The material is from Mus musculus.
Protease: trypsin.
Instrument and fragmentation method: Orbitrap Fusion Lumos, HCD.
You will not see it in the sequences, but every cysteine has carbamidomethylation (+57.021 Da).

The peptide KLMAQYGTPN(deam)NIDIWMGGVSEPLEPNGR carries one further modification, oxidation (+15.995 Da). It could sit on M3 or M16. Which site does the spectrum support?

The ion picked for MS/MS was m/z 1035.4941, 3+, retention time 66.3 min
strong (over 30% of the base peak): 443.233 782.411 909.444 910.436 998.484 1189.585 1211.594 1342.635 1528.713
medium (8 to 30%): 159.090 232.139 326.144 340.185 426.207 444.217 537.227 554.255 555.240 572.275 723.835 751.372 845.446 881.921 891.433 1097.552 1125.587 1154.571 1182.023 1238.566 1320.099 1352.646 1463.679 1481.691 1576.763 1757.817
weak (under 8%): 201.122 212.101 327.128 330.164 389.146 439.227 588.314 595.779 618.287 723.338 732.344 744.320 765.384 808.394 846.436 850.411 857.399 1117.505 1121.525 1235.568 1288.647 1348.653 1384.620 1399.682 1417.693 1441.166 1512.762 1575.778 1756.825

Modified at M3: KLM(ox)AQYGTPN(deam)NIDIWMGGVSEPLEPNGR. There is a fit between b8 at 909.444, y13 at 1342.635 and y14 at 1528.713 and M3, and none between b8 at 909.444, y13 at 1342.635 and y14 at 1528.713 and M16.

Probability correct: 0.85
Close rivals: KLM(ox)AQYGTPNN(deam)IDIWMGGVSEPLEPNGR | 0.10
Labelled peaks (first sequence):
- immonium W, 159.090
- int(PN), 212.101
- y2, 232.139
- int(PN(deam)N), 327.128
- int(EPL), 340.185
- y4-NH3, 426.207
- y4, 443.233
- int(PN(deam)NID), 555.240
- y5, 572.275
- b5, 588.314
- b11++, 618.287
- b13-H2O++, 723.338
- b13-H2O++ isotope, 723.835
- b13++, 732.344
- b6, 751.372
- y7-NH3, 765.384
- y7, 782.411
- b7, 808.394
- b8-CH4SO, 845.446
- b15++, 881.921
- b8-H2O, 891.433
- b8, 909.444
- y9, 998.484
- y10, 1097.552
- b10, 1121.525
- y11, 1154.571
- y12, 1211.594
- b11, 1235.568
- y13, 1342.635
- b12, 1348.653
- b13-CH4SO, 1399.682
- b13, 1463.679
- b14-CH4SO, 1512.762
- y14, 1528.713
- b14, 1576.763
- y16, 1756.825
- y16 isotope, 1757.817